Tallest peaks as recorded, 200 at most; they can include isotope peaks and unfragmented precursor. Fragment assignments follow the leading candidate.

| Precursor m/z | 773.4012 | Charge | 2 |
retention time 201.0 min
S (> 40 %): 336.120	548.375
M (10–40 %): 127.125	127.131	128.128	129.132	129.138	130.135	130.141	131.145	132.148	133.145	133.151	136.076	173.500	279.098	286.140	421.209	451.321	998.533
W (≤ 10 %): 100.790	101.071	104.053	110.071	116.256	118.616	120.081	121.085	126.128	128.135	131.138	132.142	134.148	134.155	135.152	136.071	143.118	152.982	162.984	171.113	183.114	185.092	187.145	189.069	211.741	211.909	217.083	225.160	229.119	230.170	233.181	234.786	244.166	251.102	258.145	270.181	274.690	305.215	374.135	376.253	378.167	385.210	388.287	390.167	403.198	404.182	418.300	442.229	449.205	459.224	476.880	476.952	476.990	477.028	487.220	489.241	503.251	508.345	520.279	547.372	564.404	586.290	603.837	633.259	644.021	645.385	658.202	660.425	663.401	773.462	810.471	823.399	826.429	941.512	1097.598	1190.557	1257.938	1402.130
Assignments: 104.053 -> immonium M; 120.081 -> immonium F; 121.085 -> immonium F isotope; 126.128 -> tag reporter; 127.125 -> tag reporter; 127.131 -> tag reporter; 128.128 -> tag reporter; 128.135 -> tag reporter; 129.132 -> tag reporter; 129.138 -> tag reporter; 130.135 -> tag reporter; 130.141 -> tag reporter; 131.138 -> tag reporter; 131.145 -> tag reporter; 132.142 -> tag reporter; 132.148 -> tag reporter; 133.145 -> tag reporter; 133.151 -> tag reporter; 134.148 -> tag reporter; 134.155 -> tag reporter; 135.152 -> tag reporter; 136.076 -> immonium Y; 143.118 -> int(GL-CO); 171.113 -> int(GL); 189.069 -> int(GM); 251.102 -> a2; 270.181 -> int(GLV); 279.098 -> b2; 286.140 -> int(DGL); 305.215 -> whole tag; 336.120 -> b3; 385.210 -> int(DGLV); 421.209 -> a4; 449.205 -> b4; 451.321 -> y1; 548.375 -> y2; 645.385 -> y3-H2O; 663.401 -> y3; 810.471 -> y4; 941.512 -> y5; 998.533 -> y6; 1097.598 -> y7
Top candidate: YDGLVGMFDPK[TMTpro] (secure)
Modifications: a TMTpro tag on K11; Formula: C65[13C]7H109N13[15N]2O20S; Share of listed intensity explained: 78%; Cleavages seen: 9 of 10; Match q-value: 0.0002; Measured neutral mass: 1544.788 Da

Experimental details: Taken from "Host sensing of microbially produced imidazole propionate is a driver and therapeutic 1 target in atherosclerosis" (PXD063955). Organism of origin: Mus musculus. Proteins were cut into peptides with trypsin. Acquisition: HCD on Orbitrap Fusion.